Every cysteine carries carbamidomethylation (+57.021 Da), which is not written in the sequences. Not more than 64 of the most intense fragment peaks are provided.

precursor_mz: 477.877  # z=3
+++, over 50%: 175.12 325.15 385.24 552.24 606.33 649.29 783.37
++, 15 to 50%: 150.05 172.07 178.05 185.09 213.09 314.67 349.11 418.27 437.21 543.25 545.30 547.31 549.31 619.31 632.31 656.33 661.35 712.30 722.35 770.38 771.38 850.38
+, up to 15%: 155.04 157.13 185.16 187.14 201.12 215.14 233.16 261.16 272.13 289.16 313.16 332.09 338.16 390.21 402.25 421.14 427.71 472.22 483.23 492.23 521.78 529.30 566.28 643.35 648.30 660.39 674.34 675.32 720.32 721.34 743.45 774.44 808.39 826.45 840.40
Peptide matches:
  KYTM[Oxidation]GDAPDFDR 0.90
Modified residues: oxidation on M4
Elemental formula: C61H90N16O22S
Share of listed intensity explained: 28%
Cleavages seen: 5 of 11
Measured neutral mass: 1430.609 Da
Interpreted peaks: 175.12 [y(1)], 437.21 [y(3)], 552.24 [y(4)], 649.29 [y(5)], 325.15 [y(5)^2], 712.30 [b(6)], 272.13 [y(2)-H2O], 648.30 [b(6)-CH4SO], 421.14 [int. TM[Oxidation]GD]

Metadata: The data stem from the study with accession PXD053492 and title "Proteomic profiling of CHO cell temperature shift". The analysed material came from Cricetulus griseus. Sample details: strain: CHO-K1 (monoclonal antibody producing); material: cells; medium: SFM-II; treatment: temperature shift to 31 °C. For digestion, trypsin was used. Acquisition: HCD on Orbitrap Eclipse.